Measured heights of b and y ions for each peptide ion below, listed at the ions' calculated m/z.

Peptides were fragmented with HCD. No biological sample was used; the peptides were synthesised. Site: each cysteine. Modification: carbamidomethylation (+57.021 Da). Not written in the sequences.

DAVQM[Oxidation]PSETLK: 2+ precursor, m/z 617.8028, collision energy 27
(147.113, 60) [y1],(187.071, 360) [b2],(260.197, 30) [y2],(286.140, 260) [b3],(337.690, 50) [y6^2+],
(361.245, 70) [y3],(411.207, 20) [y7^2+],(414.198, 120) [b4],(475.237, 320) [y8^2+],(490.287, 30) [y4],
(524.771, 220) [y9^2+],(560.289, 10) [y10^2+],(561.234, 170) [b5],(577.319, 40) [y5],(674.372, 1000) [y6],
(821.407, 510) [y7],(949.466, 390) [y8],(1048.534, 50) [y9]

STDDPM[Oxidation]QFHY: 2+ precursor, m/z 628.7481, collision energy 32
(182.081, 280) [y1],(189.087, 600) [b2],(304.114, 120) [b3],(319.140, 420) [y2],(419.141, 140) [b4],
(419.681, 600) [y6^2+],(466.208, 210) [y3],(594.267, 180) [y4],(741.302, 140) [y5],(838.355, 1000) [y6],
(953.382, 190) [y7],(1068.409, 270) [y8]

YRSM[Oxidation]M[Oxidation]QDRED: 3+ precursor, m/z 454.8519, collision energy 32
(134.045, 210) [y1],(277.623, 390) [b4^2+],(320.172, 300) [b2],(407.204, 330) [b3],(419.188, 460) [y3],
(534.215, 1000) [y4],(554.239, 640) [b4],(662.274, 560) [y5],(809.309, 130) [y6]

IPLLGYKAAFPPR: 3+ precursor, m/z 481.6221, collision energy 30
(175.119, 90) [y1],(185.116, 60) [y3^2+],(211.144, 490) [b2],(258.650, 40) [y4^2+],(272.172, 60) [y2],
(324.228, 150) [b3],(369.224, 620) [y3],(393.735, 120) [y7^2+],(437.312, 10) [b4],(475.266, 40) [y8^2+],
(503.777, 280) [y9^2+],(516.293, 360) [y4],(560.319, 900) [y10^2+],(587.330, 420) [y5],(616.861, 690) [y11^2+],
(657.397, 30) [b6],(658.367, 570) [y6],(665.388, 1000) [y12^2+],(785.492, 20) [b7],(786.462, 160) [y7],
(949.525, 40) [y8],(1006.547, 190) [y9],(1119.631, 90) [y10]

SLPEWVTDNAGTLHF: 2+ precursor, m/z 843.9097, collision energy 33
(201.123, 120) [b2],(298.176, 170) [b3],(303.145, 580) [y2],(416.229, 120) [y3],(427.219, 80) [b4],
(517.277, 60) [y4],(574.298, 190) [y5],(613.298, 120) [b5],(630.804, 40) [y11^2+],(645.336, 120) [y6],
(743.852, 330) [y13^2+],(759.378, 260) [y7],(813.414, 30) [b7],(874.405, 250) [y8],(975.453, 1000) [y9],
(1074.521, 650) [y10],(1260.601, 540) [y11],(1389.643, 90) [y12],(1486.696, 120) [y13]

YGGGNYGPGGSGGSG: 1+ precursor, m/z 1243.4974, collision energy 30
(278.114, 20) [b3],(364.146, 30) [y5],(421.168, 40) [y6],(449.178, 50) [b5],(478.189, 30) [y7],
(575.242, 1000) [y8],(612.241, 50) [b6],(632.263, 760) [y9],(669.263, 50) [b7],(795.327, 170) [y10],
(823.337, 20) [b9],(880.358, 30) [b10],(967.390, 20) [b11]

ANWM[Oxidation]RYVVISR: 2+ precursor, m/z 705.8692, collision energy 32
(175.119, 1000) [y1],(186.087, 190) [b2],(262.151, 220) [y2],(372.167, 140) [b3],(375.235, 190) [y3],
(446.772, 130) [y7^2+],(474.303, 250) [y4],(573.372, 190) [y5],(613.329, 50) [y9^2+],(736.435, 420) [y6],
(937.435, 70) [b7],(1036.503, 190) [b8],(1149.587, 100) [b9],(1236.619, 90) [b10]

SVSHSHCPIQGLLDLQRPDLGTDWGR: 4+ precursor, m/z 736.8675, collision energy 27
(175.119, 44) [y1],(187.108, 103) [b2],(274.140, 29) [b3],(398.164, 397) [b7^2+],(411.199, 44) [b4],
(418.220, 456) [y3],(446.690, 250) [b8^2+],(498.231, 44) [b5],(503.232, 529) [b9^2+],(567.261, 456) [b10^2+],
(586.794, 44) [y10^2+],(595.772, 471) [b11^2+],(635.290, 132) [b6],(643.664, 15) [b17^3+],(647.338, 44) [y17^3+],
(650.823, 103) [y11^2+],(652.314, 221) [b12^2+],(691.316, 29) [y6],(707.365, 382) [y12^2+],(708.856, 103) [b13^2+],
(717.383, 177) [y19^3+],(764.879, 574) [y13^2+],(766.370, 118) [b14^2+],(770.727, 88) [y20^3+],(771.059, 103) [b21^3+],
(795.320, 397) [b7],(804.400, 162) [y7],(816.413, 29) [y21^3+],(821.421, 603) [y14^2+],(822.912, 103) [b15^2+],
(845.424, 44) [y22^3+],(877.963, 147) [y15^2+],(891.110, 29) [y23^3+],(906.474, 1000) [y16^2+],(920.121, 147) [y24^3+],
(970.503, 662) [y17^2+],(1005.457, 147) [b9],(1016.480, 44) [y9],(1027.045, 44) [y18^2+],(1075.571, 118) [y19^2+],
(1133.516, 15) [b10],(1155.587, 15) [y20^2+],(1156.084, 15) [b21^2+],(1190.537, 15) [b11]

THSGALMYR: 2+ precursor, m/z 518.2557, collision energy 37
(175.119, 170) [y1],(239.114, 530) [b2],(326.146, 50) [b3],(338.182, 30) [y2],(454.204, 10) [b5],
(467.732, 90) [y8^2+],(469.223, 40) [y3],(582.307, 50) [y4],(653.344, 40) [y5],(710.365, 310) [y6],
(797.397, 1000) [y7],(934.456, 10) [y8]

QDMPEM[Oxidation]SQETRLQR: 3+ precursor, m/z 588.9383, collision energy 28
(175.119, 30) [y1],(244.093, 160) [b2],(337.209, 40) [y5^2+],(375.133, 70) [b3],(401.730, 20) [y6^2+],
(465.759, 30) [y7^2+],(509.275, 110) [y8^2+],(582.793, 120) [y9^2+],(647.314, 160) [y10^2+],(695.841, 1000) [y11^2+],
(761.361, 270) [y12^2+],(818.875, 100) [y13^2+]

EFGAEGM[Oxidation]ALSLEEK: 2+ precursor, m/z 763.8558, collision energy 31
(147.113, 170) [y1],(276.155, 350) [y2],(277.118, 140) [b2],(334.140, 280) [b3],(405.198, 260) [y3],
(518.282, 300) [y4],(534.219, 60) [b5],(597.290, 30) [y11^2+],(605.314, 1000) [y5],(699.334, 60) [y13^2+],
(718.398, 450) [y6],(789.435, 670) [y7],(809.313, 20) [b8],(936.471, 200) [y8],(993.492, 940) [y9],
(1122.535, 490) [y10],(1193.572, 120) [y11],(1250.593, 480) [y12]

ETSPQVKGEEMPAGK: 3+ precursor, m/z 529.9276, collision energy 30
(147.113, 110) [y1],(186.616, 77) [y4^2+],(204.134, 132) [y2],(231.098, 55) [b2],(275.171, 55) [y3],
(372.224, 483) [y4],(473.737, 264) [y9^2+],(503.265, 132) [y5],(523.271, 242) [y10^2+],(587.300, 165) [y11^2+],
(632.307, 132) [y6],(635.827, 1000) [y12^2+],(679.343, 472) [y13^2+],(729.867, 77) [y14^2+],(761.350, 44) [y7],
(818.371, 253) [y8],(946.466, 110) [y9],(1045.535, 66) [y10]

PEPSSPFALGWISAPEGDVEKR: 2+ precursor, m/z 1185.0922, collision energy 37
(175.119, 610) [y1],(227.103, 770) [b2],(303.214, 700) [y2],(324.155, 110) [b3],(432.257, 70) [y3],
(498.219, 220) [b5],(531.325, 820) [y4],(646.352, 70) [y5],(703.373, 410) [y6],(813.378, 90) [b8],
(929.469, 780) [y8],(1000.506, 350) [y9],(1087.538, 1000) [y10],(1200.622, 540) [y11],(1386.701, 390) [y12],
(1443.723, 910) [y13],(1556.807, 430) [y14],(1627.844, 240) [y15],(1871.965, 280) [y17],(1958.997, 80) [y18]

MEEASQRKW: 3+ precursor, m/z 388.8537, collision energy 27
(205.097, 100) [y1],(261.090, 120) [b2],(333.192, 30) [y2],(352.696, 160) [y5^2+],(388.214, 340) [y6^2+],
(390.133, 10) [b3],(452.735, 480) [y7^2+],(489.293, 60) [y3],(517.257, 1000) [y8^2+],(617.352, 100) [y4],
(704.384, 300) [y5],(775.421, 280) [y6],(904.464, 20) [y7]